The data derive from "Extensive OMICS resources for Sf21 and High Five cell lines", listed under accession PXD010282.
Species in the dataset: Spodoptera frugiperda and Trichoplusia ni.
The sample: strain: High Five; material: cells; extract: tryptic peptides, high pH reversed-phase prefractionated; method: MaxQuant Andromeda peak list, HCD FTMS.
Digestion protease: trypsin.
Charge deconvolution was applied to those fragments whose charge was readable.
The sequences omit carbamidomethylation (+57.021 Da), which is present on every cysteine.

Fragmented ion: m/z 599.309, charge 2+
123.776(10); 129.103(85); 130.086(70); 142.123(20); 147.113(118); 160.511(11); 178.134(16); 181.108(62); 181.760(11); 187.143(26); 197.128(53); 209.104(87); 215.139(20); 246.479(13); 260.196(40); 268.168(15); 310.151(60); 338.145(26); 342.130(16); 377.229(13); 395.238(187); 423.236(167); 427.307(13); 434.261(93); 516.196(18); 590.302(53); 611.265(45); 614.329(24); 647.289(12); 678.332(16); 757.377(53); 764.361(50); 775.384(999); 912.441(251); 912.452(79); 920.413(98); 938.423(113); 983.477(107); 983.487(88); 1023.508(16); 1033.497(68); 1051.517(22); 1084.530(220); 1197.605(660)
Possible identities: {"ITAHPEDSSIK": 0.99}
Monoisotopic mass: 1196.6037 Da
Intensity explained: 91%
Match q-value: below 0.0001
From protein: Uncharacterized protein LOC113494605 (LOC113494605, A0A7E5VKK3)
Protein positions: 256-266
Species: Trichoplusia ni
Precursor neutral mass: 1196.603 Da
Identified fragments:
129.103  y1-18
130.086  y1-17
147.113  y1
181.108  int. AH-28
187.143  a2
197.128  b2-18
209.104  int. AH
215.139  b2
260.196  y2
268.168  b3-18
310.151  int. TAH
342.130  int. PED
395.238  a4
423.236  b4
434.261  y4
516.196  int. PEDSS
590.302  precursor-18^2
678.332  y6
757.377  y7-18
764.361  b7
775.384  y7
912.441  y8
920.413  b9-18
938.423  b9
983.477  y9
1023.508  a10
1033.497  b10-18
1051.517  b10
1084.530  y10
1197.605  precursor